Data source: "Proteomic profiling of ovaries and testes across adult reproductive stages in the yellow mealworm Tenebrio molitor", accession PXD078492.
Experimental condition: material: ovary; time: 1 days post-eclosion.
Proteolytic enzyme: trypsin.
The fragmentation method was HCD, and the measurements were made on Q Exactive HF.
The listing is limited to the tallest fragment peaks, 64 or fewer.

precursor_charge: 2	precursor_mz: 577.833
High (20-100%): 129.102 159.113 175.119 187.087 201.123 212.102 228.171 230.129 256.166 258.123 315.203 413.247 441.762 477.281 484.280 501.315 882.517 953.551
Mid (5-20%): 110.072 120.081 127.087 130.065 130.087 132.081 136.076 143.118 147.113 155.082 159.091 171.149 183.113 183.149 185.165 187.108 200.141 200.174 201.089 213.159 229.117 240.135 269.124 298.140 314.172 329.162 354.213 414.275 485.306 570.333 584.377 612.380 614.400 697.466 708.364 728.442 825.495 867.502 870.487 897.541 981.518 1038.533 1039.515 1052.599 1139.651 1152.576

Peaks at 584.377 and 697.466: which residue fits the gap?
A residue mass of 113.084, that of leucine or isoleucine (L/I), matches the observed gap of 113.089.

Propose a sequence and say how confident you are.
AWAELVAVPAK - 0.99

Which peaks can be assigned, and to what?
129.102 → y1-H2O
315.203 → y3
258.123 → b2
230.129 → a2
201.123 → y2-NH3
897.541 → y9
147.113 → y1
485.306 → y5
584.377 → y6
414.275 → y4
314.172 → int. AEL
697.466 → y7
159.091 → imm W
130.087 → y1-NH3
329.162 → b3
200.141 → y2-H2O

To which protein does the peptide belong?
Enoyl reductase (ER) domain-containing protein (GEV33_014167, A0A8J6H7D6), residues 316 to 326.

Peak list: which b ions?
b2 and b3.

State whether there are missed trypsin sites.
It has none.

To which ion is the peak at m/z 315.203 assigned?
What appears at m/z 315.203 is y3, namely the last 3 residues (PAK), charge 1+.